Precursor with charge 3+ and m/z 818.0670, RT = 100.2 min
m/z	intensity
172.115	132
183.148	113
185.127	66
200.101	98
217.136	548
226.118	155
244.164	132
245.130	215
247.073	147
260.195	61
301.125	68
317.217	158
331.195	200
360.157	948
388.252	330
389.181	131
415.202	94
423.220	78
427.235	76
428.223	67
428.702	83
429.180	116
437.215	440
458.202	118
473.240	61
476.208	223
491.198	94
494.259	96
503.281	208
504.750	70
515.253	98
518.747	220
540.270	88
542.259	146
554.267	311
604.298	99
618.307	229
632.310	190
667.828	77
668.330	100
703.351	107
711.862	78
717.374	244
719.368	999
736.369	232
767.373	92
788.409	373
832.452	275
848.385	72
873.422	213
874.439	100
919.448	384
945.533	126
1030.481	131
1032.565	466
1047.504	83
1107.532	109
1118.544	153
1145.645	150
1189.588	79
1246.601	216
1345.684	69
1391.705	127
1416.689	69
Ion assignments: 260.195 = y2 +LK, 317.217 = y3 +G, 388.252 = y4 +A, 503.281 = y5 +D, 618.307 = y6 +D, 717.374 = y7 +V, 788.409 = y8 +A, 919.448 = y9 +M, 1047.504 = y10 +Q, 1118.544 = y11 +A, 1189.588 = y12 +A, 1246.601 = y13 +G, 1345.684 = y14 +V, 1416.689 = y15 +A, 476.208 = b4, 736.369 = b6 +FI, 873.422 = b7 +H, 437.215 = b7^2, 518.747 = b8^2 +Y, 1107.532 = b9 +A, 554.267 = b9^2, 632.310 = b11^2 +VG, 667.828 = b12^2 +A, 703.351 = b13^2 +A, 767.373 = b14^2 +Q, 1030.481 = y10-NH3, 515.253 = y10-H2O^2, 458.202 = b4-H2O, 428.702 = b7-NH3^2, 200.101 = internal-AQ, 247.073 = internal-MD, 301.125 = internal-HY, 668.330 = b12^2 iso1
Possible peptides:
1) KMDTFIHYAVGAAQMAVDDAGLK | 99%
Molecular formula: C108H170N28O33S2
Matched intensity: 48%
Bonds covered: 17 of 22
Protein match: 3-oxoacyl-[acyl-carrier-protein] synthase 2 (fabF, A0A0K2G906)
Location: 73-95
Protein's organism: Nitrospira moscoviensis
Observed mass: 2451.179 Da
Stretches of unproven order: K1-T4, F5-I6, L22-K23
Likely co-fragmented peptide: MIDMLSLLPQYSPK (2+), giving 244.164 = y2, 245.130 = b2, 331.195 = y3, 360.157 = b3, 491.198 = b4, 494.259 = y4, 719.368 = y6, 832.452 = y7, 945.533 = y8, 1032.565 = y9, 1145.645 = y10

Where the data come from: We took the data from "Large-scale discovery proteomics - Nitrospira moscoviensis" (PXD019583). Material from Nitrospira moscoviensis was analysed. Recorded for this sample: run type: fraction series; strain: M-1; genome: NZ_CP011801.1; material: cells; medium: NOB mineral salts medium with nitrite; setting: membrane bioreactor, steady state; extract: soluble protein fraction, high pH reversed-phase fractionated; fraction: high pH fraction 7. Protease: trypsin. Source instrument: Q Exactive.